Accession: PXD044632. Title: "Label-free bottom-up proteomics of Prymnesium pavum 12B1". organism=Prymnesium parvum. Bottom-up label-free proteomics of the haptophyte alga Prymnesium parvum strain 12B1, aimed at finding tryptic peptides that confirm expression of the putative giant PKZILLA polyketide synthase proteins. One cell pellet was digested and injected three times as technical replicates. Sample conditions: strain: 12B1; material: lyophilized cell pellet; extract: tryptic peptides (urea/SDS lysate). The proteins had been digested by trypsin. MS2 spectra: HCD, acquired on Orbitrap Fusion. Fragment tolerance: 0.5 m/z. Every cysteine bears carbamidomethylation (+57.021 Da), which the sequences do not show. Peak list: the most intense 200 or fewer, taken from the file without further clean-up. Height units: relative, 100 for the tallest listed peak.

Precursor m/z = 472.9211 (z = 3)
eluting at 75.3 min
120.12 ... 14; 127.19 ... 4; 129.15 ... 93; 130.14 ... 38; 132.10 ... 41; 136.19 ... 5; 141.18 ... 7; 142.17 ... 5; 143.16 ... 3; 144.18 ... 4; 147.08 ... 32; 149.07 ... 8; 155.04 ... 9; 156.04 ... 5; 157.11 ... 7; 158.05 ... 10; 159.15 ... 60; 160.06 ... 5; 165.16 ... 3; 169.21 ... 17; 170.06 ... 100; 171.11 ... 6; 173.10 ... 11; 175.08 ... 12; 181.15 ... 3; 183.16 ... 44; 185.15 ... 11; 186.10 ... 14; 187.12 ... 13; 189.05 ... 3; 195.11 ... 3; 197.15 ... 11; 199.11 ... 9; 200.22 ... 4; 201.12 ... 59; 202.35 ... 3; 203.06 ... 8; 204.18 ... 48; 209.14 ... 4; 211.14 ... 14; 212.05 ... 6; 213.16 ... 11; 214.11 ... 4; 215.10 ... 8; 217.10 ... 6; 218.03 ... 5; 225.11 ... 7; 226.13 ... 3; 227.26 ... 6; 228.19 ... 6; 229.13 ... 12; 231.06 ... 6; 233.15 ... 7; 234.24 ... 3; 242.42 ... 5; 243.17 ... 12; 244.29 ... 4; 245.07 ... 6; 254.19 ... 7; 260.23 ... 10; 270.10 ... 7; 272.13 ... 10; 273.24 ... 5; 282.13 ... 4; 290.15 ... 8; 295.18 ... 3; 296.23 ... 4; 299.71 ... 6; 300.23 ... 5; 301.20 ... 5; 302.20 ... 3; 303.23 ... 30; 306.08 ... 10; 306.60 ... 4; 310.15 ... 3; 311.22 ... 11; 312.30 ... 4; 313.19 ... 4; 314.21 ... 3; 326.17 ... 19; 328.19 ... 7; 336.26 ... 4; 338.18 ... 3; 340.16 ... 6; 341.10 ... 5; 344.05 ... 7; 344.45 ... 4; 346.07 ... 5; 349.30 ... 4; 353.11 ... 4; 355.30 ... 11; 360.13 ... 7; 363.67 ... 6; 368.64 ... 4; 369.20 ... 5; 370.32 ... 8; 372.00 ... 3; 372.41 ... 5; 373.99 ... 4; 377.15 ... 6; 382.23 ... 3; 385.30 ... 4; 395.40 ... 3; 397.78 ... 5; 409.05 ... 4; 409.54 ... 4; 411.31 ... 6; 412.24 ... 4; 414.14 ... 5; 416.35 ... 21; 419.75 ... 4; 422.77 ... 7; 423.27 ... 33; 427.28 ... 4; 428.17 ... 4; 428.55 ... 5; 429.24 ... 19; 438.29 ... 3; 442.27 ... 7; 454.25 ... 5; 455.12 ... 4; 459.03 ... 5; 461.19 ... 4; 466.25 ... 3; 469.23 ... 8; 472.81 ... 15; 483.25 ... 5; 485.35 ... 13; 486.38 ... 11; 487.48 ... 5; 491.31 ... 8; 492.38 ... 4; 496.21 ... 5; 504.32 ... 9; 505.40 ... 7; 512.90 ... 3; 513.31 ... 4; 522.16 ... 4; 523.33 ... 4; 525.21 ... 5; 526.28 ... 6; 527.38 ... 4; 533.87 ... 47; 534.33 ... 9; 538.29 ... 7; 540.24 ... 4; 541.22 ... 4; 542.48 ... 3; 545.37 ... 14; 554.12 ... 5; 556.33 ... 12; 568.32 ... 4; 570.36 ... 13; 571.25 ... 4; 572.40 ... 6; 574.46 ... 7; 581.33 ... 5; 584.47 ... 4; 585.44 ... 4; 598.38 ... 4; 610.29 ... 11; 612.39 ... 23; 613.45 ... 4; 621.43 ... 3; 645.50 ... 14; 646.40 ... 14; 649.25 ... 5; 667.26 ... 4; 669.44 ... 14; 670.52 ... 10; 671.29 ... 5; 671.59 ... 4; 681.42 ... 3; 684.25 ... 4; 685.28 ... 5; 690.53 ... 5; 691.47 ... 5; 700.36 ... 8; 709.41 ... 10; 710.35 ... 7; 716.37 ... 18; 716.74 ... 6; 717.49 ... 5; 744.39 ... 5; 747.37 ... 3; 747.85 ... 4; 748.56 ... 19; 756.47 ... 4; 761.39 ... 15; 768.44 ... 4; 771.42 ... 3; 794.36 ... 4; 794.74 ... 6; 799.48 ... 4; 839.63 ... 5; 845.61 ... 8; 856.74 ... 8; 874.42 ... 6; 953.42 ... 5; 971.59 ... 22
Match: WMKPLDTELVGK, almost certain, 99%
Molecular formula: C65H105N15O18S
Calculated monoisotopic mass: 1415.7483 Da
Error: -4.8 ppm
Source protein: 1-deoxy-D-xylulose-5-phosphate synthase (AB1Y20_016559, A0AB34ID38)
Measured neutral mass: 1415.741 Da
Order taken from the database: W1-K3
Explained peaks: [(129.15, "y1-H2O"), (147.08, "y1"), (159.15, "imm(W)"), (204.18, "y2"), (272.13, "b4(2+)"), (290.15, "a2"), (303.23, "y3"), (416.35, "y4"), (545.37, "y5"), (761.39, "y7"), (771.42, "b6"), (971.59, "y9")]